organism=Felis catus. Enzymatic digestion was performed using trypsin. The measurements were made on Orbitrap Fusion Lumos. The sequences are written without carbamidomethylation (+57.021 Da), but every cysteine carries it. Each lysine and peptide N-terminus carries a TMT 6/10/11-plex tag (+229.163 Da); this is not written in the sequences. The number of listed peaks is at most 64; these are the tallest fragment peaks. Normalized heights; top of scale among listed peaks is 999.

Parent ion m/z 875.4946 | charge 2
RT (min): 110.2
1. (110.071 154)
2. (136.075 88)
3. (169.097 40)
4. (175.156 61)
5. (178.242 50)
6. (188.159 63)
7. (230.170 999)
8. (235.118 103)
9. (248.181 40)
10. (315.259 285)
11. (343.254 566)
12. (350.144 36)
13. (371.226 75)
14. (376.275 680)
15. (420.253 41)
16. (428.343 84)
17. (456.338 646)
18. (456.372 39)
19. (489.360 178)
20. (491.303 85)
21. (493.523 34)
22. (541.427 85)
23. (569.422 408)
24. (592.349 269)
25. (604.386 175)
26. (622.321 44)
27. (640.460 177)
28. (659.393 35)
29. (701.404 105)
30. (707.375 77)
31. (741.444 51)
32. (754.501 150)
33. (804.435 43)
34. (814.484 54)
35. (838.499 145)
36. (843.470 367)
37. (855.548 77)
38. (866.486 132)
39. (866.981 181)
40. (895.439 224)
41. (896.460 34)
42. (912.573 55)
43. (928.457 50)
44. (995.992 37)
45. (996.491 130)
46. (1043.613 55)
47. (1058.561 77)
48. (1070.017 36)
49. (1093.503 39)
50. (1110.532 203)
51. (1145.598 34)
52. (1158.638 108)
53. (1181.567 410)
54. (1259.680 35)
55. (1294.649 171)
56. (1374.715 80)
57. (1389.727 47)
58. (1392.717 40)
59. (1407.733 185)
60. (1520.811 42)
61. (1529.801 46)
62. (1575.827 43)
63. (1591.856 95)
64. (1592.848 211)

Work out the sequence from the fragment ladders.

At charge 2+, a precursor m/z of 875.4946 gives a neutral mass of 1748.975 Da.

Beginning at water plus a proton (19.018), read the y ions from the C-terminus:
y1 376.275: +357.257 = K(+229.16)
y2 491.303: +115.028 = D
y3 592.349: +101.046 = T
y4 707.375: +115.026 = D
y6 895.439: +188.064 = possibly G + M, or S + T
y7 996.491: +101.052 = T
y8 1110.532: +114.041 = N
y9 1181.567: +71.035 = A
y10 1294.649: +113.082 = L/I
y11 1407.733: +113.084 = L/I
Subtracting the last y ion from MH+: 342.25 = L/I with the terminal +229.16

Reading the b ions from the N-terminus, with a proton (1.007) as the start:
b1 343.254: +342.247 = L/I with the terminal +229.16
b2 456.338: +113.084 = L/I
b3 569.422: +113.084 = L/I
b4 640.460: +71.038 = A
b5 754.501: +114.041 = N
b6 855.548: +101.047 = T
b7 912.573: +57.025 = G
b8 1043.613: +131.040 = M
b9 1158.638: +115.025 = D
b10 1259.680: +101.042 = T
b11 1374.715: +115.035 = D
MH+ less water exceeds the last b ion by 357.26, corresponding to K(+229.16)

Result: ILIANTGMDTDK, 1748.975 Da (calculated). The steps do not tell L from I, so the letters chosen there are not shown by the ladders.

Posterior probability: 0.99
Fragment annotation:
230.170: whole tag
376.275: y1
456.338: b2
343.254: b1
1181.567: y9
569.422: b3
315.259: a1
592.349: y3
895.439: y6
1110.532: y8
1407.733: y11
866.981: parent-NH3++
640.460: b4
1294.649: y10
754.501: b5
866.486: parent-H2O++
996.491: y7
1158.638: b9
541.427: a3
491.303: y2
428.343: a2
1374.715: b11
855.548: b6
707.375: y4
1043.613: b8
912.573: b7
1389.727: y11-H2O
1093.503: y8-NH3
1259.680: b10